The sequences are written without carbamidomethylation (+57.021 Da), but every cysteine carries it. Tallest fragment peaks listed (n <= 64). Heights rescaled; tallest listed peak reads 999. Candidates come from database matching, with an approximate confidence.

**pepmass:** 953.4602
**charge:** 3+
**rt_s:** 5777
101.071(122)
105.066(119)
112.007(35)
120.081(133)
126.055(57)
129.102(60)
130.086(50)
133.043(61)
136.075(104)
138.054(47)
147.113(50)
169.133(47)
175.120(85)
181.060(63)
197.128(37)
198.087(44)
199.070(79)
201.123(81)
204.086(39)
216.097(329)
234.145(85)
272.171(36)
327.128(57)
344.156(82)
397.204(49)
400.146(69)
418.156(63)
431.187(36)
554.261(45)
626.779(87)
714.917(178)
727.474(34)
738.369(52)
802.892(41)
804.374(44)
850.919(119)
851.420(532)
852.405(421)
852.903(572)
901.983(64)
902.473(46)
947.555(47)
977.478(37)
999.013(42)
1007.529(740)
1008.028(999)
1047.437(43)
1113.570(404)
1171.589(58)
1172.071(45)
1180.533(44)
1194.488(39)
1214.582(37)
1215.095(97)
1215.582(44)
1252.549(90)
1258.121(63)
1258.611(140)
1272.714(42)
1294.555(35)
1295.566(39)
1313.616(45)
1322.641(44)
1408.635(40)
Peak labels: y1 +R = 175.12 | y7 = 727.47 | y9 +GY = 947.56 | y12 +PVE = 1272.71 | y13++ +R = 714.92 | y16++ +CVD = 901.98 | y18++ +PN = 1007.53 | y20++ +PD = 1113.57 | y22++ +SD = 1214.58 | y23++ +S = 1258.12 | b2 +SQ = 216.10 | b3 +Q = 344.16 | b4 +S = 431.19 | y18-NH3++ = 999.01 | y24-NH3++ = 1313.62 | b2-H2O = 198.09 | b2-NH3 = 199.07 | b3-NH3 = 327.13 | internal QSSD = 418.16 | Imm-Q = 101.07 | Imm-C(cam) = 133.04 | Imm-Y = 136.08 | y18++ M+1 = 1008.03
Sequence: SQQSSDPDPNCVDRPVEGYLAVAVVR
Confidence: 0.90
Modifications: only the fixed ones
Theoretical neutral mass: 2857.3665 Da
Mass error: -2.7 ppm
Bonds covered: 11 of 25
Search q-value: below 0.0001
Protein: Lactotransferrin (LTF, P02788)
Protein positions: 436-461
Species: Homo sapiens
Precursor neutral mass: 2857.359 Da
Residues whose order the peaks leave open: S1-Q2, S5-D6, P7-D8, P9-N10, C11-D13, P15-E17, G18-Y19, L20-V25

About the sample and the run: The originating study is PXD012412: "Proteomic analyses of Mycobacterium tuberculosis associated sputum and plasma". Organisms in this study: Mycobacterium tuberculosis and Homo sapiens. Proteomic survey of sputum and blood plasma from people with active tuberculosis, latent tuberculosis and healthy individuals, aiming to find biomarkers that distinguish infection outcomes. Conditions of this sample: extract: FASP tryptic digest. Digest: trypsin. Fragmentation by HCD; spectra measured on Q Exactive.